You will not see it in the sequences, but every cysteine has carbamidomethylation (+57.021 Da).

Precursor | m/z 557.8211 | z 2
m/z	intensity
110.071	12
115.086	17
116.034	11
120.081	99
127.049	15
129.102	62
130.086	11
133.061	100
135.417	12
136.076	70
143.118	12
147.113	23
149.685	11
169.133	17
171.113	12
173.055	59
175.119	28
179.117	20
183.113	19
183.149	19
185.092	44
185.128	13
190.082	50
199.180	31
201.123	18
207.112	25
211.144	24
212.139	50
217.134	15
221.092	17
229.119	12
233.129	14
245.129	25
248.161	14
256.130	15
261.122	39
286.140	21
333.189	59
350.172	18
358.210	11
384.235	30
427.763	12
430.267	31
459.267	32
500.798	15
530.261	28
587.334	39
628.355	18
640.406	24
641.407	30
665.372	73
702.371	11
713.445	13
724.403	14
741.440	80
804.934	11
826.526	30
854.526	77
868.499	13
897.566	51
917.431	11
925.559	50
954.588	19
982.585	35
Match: NLRPFLLAGN
Probability: 0.50
Not ruled out: NLRPFLIAGN - 0.50
These differ only by I and L, which have the same mass.
Peak annotations (top candidate): 133.061 -> y1, 120.081 -> immonium F, 741.440 -> b6, 854.526 -> b7, 173.055 -> y2-NH3, 897.566 -> a8, 190.082 -> y2, 925.559 -> b8, 261.122 -> y3, 982.585 -> b9, 384.235 -> b3, 826.526 -> a7, 954.588 -> a9, 628.355 -> b5, 500.798 -> y9 2+, 713.445 -> a6, 427.763 -> b7 2+, 358.210 -> int. PFL, 116.034 -> y1-NH3

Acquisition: Recorded for this sample: organism: Brassica napus; material: rapeseed protein isolate; extract: alkaline extraction, acid precipitation, soluble at pH 7.2, ultrafiltration 3 kDa. Enzyme used for proteolysis: trypsin. MS2 spectra: HCD, acquired on Orbitrap Exploris 480.